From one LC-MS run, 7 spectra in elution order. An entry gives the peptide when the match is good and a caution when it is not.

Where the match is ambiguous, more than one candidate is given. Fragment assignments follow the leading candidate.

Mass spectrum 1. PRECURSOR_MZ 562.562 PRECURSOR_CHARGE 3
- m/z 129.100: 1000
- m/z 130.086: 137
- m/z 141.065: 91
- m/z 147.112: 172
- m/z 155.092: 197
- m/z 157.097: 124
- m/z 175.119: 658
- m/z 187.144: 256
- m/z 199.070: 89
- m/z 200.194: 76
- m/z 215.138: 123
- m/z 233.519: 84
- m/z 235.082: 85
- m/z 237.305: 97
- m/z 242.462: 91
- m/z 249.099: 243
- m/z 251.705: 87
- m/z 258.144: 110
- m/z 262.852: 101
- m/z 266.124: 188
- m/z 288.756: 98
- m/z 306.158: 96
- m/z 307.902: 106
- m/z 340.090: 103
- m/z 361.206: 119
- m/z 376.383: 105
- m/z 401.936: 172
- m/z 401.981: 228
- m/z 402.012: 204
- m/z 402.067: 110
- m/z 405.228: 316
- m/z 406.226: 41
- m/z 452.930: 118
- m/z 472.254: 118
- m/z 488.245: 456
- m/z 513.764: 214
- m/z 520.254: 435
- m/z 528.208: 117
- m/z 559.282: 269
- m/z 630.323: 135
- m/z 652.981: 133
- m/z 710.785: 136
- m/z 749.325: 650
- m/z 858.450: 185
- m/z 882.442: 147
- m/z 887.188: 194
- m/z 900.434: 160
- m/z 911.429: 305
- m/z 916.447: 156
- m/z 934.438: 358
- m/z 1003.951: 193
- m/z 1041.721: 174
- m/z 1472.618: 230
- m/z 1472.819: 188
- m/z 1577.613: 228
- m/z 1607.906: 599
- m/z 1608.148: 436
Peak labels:
y1: 175.119
y6: 749.325
y4: 520.254
y8: 934.438
y3: 405.228
y13-NH3²⁺: 710.785
y2: 306.158
Proposed peptide: M[Oxidation]TGDSEDGKNDDVMR
Confidence: 0.90
Runners-up: nothing close

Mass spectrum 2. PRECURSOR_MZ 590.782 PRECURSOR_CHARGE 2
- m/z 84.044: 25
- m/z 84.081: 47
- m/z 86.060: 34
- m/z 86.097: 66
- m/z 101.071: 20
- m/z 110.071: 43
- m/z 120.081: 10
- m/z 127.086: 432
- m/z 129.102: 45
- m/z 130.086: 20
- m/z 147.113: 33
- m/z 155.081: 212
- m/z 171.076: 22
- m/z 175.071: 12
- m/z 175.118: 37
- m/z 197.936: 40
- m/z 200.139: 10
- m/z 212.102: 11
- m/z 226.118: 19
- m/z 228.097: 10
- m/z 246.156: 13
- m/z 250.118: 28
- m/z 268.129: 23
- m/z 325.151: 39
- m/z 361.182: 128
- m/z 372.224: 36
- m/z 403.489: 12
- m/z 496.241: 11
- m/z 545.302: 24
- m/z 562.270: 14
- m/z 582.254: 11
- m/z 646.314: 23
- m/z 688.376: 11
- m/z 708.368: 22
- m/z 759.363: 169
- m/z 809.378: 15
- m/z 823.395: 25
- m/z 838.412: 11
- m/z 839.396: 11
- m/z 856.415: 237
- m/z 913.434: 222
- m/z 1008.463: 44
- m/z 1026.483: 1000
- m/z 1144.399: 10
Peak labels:
y1: 175.118
y7: 823.395
imm(E-H2O): 84.044
y5: 545.302
y6: 708.368
a1: 101.071
y2: 246.156
b2-H2O: 212.102
Proposed peptide: QTQDYVAEAR
Confidence: 0.90
Runners-up: nothing close

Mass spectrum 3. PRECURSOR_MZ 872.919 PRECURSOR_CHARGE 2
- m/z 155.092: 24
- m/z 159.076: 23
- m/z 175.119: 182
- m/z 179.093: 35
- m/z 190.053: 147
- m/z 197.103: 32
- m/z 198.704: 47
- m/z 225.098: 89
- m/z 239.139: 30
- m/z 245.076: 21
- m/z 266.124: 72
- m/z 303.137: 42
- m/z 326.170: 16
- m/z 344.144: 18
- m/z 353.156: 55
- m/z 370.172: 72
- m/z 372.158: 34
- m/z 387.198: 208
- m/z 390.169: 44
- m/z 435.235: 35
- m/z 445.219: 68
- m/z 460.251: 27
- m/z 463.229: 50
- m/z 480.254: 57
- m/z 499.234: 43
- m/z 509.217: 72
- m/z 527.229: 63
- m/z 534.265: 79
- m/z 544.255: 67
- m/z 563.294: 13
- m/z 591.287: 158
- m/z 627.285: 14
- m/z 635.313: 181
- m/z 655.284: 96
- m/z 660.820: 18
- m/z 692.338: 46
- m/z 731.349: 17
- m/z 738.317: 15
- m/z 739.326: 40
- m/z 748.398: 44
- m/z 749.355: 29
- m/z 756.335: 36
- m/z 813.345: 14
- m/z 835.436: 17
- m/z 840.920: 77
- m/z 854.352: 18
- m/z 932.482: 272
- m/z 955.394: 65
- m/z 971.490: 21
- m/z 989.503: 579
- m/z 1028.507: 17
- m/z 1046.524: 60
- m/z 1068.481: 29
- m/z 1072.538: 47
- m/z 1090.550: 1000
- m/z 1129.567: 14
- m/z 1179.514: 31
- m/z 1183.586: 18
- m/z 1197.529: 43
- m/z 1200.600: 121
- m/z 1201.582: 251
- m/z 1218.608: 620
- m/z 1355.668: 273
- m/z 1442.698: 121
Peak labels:
y10: 1090.550
y11: 1218.608
y9: 989.503
y12: 1355.668
y8: 932.482
y11-NH3: 1201.582
y3: 387.198
y1: 175.119
y5: 635.313
b5-CH4SO: 591.287
b1: 190.053
y13: 1442.698
y11-H2O: 1200.600
b5: 655.284
int(SH): 225.098
y4: 534.265
precursor-CH4SO²⁺: 840.920
b4-H2O: 509.217
y3-NH3: 370.172
int(HQ): 266.124
b4: 527.229
b10-CH4SO: 1046.524
int(SHQ): 353.156
b4-CH4SO: 463.229
y10-H2O: 1072.538
b6-CH4SO: 692.338
b3: 390.169
y6: 748.398
a4: 499.234
b2: 303.137
b6: 756.335
b3-H2O: 372.158
int(SH-CO): 197.103
b2-CH4SO: 239.139
b7-CH4SO: 749.355
y9-H2O: 971.490
y7: 835.436
b3-CH4SO: 326.170
b6-H2O: 738.317
Proposed peptide: [Acetyl]-M[Oxidation]ISHQTGPSITFPDR
Confidence: 0.99
Runners-up: nothing close
Likely also present: TGSGSSDGSDKDDVIELTDSNFDEK/3 at m/z 873.38, with b2 159.076, y6 739.326, y7 854.352, y8 955.394, y9 1068.481, y10 1197.529

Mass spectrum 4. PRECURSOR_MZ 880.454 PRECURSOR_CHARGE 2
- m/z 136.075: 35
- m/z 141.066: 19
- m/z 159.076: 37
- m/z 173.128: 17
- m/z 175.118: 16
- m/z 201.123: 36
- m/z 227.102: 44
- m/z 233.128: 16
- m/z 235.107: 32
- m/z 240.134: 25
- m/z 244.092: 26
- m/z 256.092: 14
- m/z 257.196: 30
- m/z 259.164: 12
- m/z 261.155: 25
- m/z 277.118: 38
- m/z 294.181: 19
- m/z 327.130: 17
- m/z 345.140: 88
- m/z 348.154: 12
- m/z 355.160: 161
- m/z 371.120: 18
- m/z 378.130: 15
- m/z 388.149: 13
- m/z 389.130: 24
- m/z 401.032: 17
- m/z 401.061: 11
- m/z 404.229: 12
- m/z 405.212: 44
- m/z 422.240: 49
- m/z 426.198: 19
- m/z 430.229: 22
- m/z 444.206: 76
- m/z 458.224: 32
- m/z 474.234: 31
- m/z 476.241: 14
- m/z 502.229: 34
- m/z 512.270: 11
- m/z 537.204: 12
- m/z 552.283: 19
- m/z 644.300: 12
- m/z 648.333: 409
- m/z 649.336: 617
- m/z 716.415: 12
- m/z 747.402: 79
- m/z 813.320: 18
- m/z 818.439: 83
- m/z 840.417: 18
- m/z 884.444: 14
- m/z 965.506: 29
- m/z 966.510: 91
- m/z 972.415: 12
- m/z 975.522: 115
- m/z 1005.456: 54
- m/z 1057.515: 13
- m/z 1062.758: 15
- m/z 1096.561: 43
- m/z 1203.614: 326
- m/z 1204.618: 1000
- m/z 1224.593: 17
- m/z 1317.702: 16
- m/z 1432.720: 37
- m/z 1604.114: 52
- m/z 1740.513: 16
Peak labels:
y10: 1203.614
y8: 975.522
b5: 444.206
b2: 201.123
imm(Y): 136.075
b3-H2O: 240.134
b5-H2O: 426.198
a2: 173.128
y1: 175.118
Proposed peptide: VTGADIPMPYALNLER
Confidence: 0.90
Runners-up: nothing close
Likely also present: GTDDFEEFAVPEQFK/2 at m/z 879.89, with b2 159.076, y2 294.181, b4 389.130, y3 422.240, y5 648.333, y6 747.402, y7 818.439, y8 965.506

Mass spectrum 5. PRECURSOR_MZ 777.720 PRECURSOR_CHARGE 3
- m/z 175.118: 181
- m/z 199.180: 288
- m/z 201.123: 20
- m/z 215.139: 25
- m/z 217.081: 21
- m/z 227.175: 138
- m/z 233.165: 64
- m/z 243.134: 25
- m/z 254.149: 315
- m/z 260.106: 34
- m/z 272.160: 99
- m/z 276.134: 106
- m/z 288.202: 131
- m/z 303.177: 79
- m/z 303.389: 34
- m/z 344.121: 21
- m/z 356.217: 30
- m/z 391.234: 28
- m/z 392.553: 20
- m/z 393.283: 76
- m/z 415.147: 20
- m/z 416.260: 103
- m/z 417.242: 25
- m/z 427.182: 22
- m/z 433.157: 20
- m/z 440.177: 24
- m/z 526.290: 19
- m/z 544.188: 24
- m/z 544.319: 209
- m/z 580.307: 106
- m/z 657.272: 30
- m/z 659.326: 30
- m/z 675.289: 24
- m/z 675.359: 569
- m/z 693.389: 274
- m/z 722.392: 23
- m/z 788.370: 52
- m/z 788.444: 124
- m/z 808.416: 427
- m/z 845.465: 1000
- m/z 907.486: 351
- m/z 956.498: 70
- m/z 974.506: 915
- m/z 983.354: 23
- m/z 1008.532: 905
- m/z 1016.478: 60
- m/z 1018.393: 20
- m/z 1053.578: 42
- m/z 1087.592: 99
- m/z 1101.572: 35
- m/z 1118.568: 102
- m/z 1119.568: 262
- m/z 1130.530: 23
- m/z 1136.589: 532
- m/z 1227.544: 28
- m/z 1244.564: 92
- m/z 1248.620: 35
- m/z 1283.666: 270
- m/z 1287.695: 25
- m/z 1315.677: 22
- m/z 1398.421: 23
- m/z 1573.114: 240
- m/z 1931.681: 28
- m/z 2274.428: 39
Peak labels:
y7: 845.465
y8: 974.506
y5: 675.359
a2: 199.180
y4: 544.319
y1: 175.118
b2: 227.175
y6: 788.444
y3: 416.260
y9: 1087.592
b11: 1244.564
y2: 303.177
y8-H2O: 956.498
b9: 1016.478
b7: 788.370
int(MQ): 260.106
b6: 659.326
b3: 356.217
b11-NH3: 1227.544
int(IE-CO): 215.139
int(IE): 243.134
b10: 1130.530
y11: 1315.677
int(ES): 217.081
int(DNN): 344.121
int(ESTD): 433.157
b5-H2O: 526.290
Proposed peptide: LIESTDELDNNLEGIMQLQR
Confidence: 0.99
Runners-up: nothing close
Likely also present: ASLFQTVDLYELR/2 at m/z 777.91, with b3 272.160, y2 288.202, y3 417.242, y4 580.307, y5 693.389, y6 808.416, y7 907.486, y8 1008.532, y9 1136.589, y10 1283.666

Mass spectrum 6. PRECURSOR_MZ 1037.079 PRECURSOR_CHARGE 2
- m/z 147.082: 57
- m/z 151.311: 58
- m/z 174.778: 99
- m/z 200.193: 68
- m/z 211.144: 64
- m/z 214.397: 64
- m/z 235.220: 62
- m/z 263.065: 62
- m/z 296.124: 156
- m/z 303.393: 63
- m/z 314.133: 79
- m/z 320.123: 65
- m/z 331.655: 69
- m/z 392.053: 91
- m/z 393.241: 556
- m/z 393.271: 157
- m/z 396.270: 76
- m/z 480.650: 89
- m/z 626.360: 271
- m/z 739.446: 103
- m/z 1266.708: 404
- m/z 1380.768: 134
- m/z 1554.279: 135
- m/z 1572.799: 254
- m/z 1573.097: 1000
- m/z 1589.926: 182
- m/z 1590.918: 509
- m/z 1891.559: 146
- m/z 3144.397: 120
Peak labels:
y12: 1266.708
y6: 626.360
y15: 1589.926
y7: 739.446
Proposed peptide: GLPSEPLIGEELVIPSGLPR
Confidence: 0.60
Runners-up: nothing close

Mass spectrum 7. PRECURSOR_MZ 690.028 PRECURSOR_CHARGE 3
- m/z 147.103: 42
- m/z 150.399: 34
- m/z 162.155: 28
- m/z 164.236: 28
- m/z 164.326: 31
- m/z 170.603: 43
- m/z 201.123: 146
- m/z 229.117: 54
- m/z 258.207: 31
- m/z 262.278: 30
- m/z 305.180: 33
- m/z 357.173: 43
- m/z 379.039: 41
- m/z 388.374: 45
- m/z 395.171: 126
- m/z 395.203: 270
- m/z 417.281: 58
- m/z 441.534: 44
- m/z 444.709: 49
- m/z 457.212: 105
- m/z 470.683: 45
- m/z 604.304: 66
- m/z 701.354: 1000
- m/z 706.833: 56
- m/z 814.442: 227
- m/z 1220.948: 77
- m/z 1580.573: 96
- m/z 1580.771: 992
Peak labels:
y6: 701.354
y7: 814.442
a2: 201.123
int(PMLD): 457.212
y5: 604.304
b2: 229.117
b3: 357.173
Proposed peptide: DIQPMLDLNTLLPNDLSR
Confidence: 0.90
Runners-up: nothing close

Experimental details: Sample from Schistosoma mansoni. Sample details: material: esophageal fragment of adult worm; time: adult, 45 days after mouse infection. Protease used: trypsin. The experiment used Q Exactive HF as its mass spectrometer.